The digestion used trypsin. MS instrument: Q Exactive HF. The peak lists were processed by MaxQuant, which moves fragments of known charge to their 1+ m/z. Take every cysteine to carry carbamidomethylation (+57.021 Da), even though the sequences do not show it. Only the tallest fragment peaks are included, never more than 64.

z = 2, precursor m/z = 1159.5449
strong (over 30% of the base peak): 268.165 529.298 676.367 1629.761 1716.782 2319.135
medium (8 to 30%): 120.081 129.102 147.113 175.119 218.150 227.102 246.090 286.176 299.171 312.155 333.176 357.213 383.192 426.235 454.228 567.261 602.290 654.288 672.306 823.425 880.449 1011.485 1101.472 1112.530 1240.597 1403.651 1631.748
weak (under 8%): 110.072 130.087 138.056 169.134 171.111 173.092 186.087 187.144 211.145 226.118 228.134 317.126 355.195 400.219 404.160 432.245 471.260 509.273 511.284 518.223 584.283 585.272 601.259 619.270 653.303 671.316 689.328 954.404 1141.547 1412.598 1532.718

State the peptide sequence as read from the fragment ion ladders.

The precursor at m/z 1159.5449, charge 2+, has a neutral mass of 2317.075 Da.

y series read C-terminus first; origin at water plus a proton (19.018):
y1 147.113: +128.095 = K
y2 218.150: +71.037 = A
y3 333.176: +115.026 = D
y4 432.245: +99.069 = V
y5 529.298: +97.053 = P
y6 676.367: +147.069 = F
y7 823.425: +147.058 = F
y8 880.449: +57.024 = G
y9 1011.485: +131.036 = M
y10 1112.530: +101.045 = T
y 1240.597: +128.067 = a gap (could be Q, or A + G, in either order)
y 1403.651: +163.054 = Y
y 1629.761: +226.110 = a gap (could be E + P, in either order)
y 1716.782: +87.021 = S
Going from the last y ion to the whole peptide (MH+): 601.30 = a stretch of undetermined residues

Starting from a proton (1.007), the b series reads from the N-terminus:
b2 173.092: +172.085 = a gap (could be A + T, in either order)
b3 286.176: +113.084 = L/I
b4 357.213: +71.037 = A
b5 471.260: +114.047 = N
b6 602.290: +131.030 = M
b7 689.328: +87.038 = S

Partial sequence: {172.085}LANMS{226.110}Y{128.067}TMGFFPVDAK. I and L are not distinguished.

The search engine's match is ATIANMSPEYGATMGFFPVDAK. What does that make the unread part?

AT accounts for the 172.085 gap (calc. 172.085).
PE accounts for the 226.110 gap (calc. 226.095).
GA accounts for the 128.067 gap (calc. 128.059).
The whole peptide comes to 2317.076 Da, against 2317.075 measured.

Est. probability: 99%
Peak identities: y1 = 147.11; y2 = 218.15; y3 = 333.18; y4 = 432.25; y5 = 529.30; y6 = 676.37; y7 = 823.43; y8 = 880.45; y9 = 1011.49; y10 = 1112.53; y12 = 1240.60; y13 = 1403.65; y14 = 1532.72; y15 = 1629.76; y16 = 1716.78; b2 = 173.09; b3 = 286.18; b4 = 357.21; b5 = 471.26; b6 = 602.29; b7 = 689.33; y1-H2O = 129.10; y1-NH3 = 130.09; y5-H2O = 511.28; b3-H2O = 268.17; b5-NH3 = 454.23; b6-H2O = 584.28; b6-NH3 = 585.27; b7-H2O = 671.32; b7-NH3 = 672.31; int AN = 186.09; int PE = 227.10; int NM = 246.09; int IAN = 299.17; int PVD = 312.16; int ANM = 317.13; int PVDA = 383.19; int TIAN = 400.22; int ANMS = 404.16; int PEYGA = 518.22; int PEYGAT = 619.27; Imm-F = 120.08